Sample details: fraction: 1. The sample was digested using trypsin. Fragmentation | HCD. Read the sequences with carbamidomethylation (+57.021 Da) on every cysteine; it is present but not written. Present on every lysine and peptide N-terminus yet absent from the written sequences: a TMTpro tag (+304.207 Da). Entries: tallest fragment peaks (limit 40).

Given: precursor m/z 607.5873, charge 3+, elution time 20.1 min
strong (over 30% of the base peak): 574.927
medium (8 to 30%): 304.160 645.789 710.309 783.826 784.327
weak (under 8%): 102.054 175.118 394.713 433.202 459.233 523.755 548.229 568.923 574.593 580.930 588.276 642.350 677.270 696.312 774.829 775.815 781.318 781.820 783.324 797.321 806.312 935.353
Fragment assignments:
574.93  precursor-H3PO4+++
645.79  b8-H3PO4++
710.31  b9-H3PO4++
304.16  y2
433.20  y3
175.12  y1
774.83  b10-H3PO4++
806.31  y6
677.27  y5
935.35  y7
548.23  y4
102.05  immonium E
588.28  b7-H3PO4++
459.23  b5-H3PO4++
523.76  b6-H3PO4++
394.71  b4-H3PO4++
Best match: S(ph)REEEEEDEER (prob. 95%)
Mods: phosphorylation on S1
Elemental formula: C62[13C]7H111N18[15N]2O35P
Monoisotopic mass: 1819.7434 Da
Mass error: -1.8 ppm
Explained intensity: 78%
Bonds covered: 7 of 10
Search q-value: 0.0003
Precursor neutral mass: 1819.740 Da
Residues the ladder does not order: S1-E4